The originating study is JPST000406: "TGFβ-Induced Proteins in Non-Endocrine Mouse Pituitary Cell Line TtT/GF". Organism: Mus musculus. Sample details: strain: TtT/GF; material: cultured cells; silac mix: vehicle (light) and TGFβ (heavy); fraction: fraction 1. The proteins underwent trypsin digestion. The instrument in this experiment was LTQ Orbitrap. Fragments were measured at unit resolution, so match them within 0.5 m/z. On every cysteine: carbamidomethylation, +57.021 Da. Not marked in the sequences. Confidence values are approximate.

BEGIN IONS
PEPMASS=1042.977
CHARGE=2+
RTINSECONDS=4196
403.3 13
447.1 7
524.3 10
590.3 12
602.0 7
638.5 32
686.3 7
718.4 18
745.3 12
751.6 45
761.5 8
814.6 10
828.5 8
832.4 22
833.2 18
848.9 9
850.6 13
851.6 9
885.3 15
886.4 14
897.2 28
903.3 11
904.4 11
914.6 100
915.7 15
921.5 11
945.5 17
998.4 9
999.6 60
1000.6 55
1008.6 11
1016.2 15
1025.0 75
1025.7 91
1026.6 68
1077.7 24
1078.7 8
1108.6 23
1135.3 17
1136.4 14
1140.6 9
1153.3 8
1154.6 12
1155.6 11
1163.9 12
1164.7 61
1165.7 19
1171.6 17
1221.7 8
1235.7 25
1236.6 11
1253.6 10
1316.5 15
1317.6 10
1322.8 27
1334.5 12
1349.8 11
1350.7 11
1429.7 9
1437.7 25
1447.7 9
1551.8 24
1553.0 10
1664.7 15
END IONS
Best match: EYQLNDSASYYLNDLDR(+6) - 99%
Modified residues: a heavy SILAC label on R17
Chemical formula: C84[13C]6H131N23O34
Backbone bonds with an ion: 11 of 16
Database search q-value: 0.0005
From protein: Guanine nucleotide-binding protein G(i) subunit alpha-3 (Gnai3, Q9DC51)
Residues: 145-161
Organism: Mus musculus
Measured neutral mass: 2083.939 Da
Residues the ladder does not order: E1-Y2, Q3-L4, D14-R17
Identified fragments: b(3)-H2O (403.3) | y(4) (524.3) | y(5) (638.5) | y(6) (751.6) | b(7) (850.6) | b(7) isotope (851.6) | y(15) 2+ (897.2) | b(8)-NH3 (904.4) | y(7) (914.6) | y(7) isotope (915.7) | b(8) (921.5) | b(9) (1008.6) | y(8) (1077.7) | y(8) isotope (1078.7) | b(10)-NH3 (1154.6) | y(9) (1164.7) | y(9) isotope (1165.7) | b(10) (1171.6) | y(10) (1235.7) | y(10) isotope (1236.6) | y(11) (1322.8) | b(12)-H2O (1429.7) | y(12) (1437.7) | b(12) (1447.7) | y(13) (1551.8)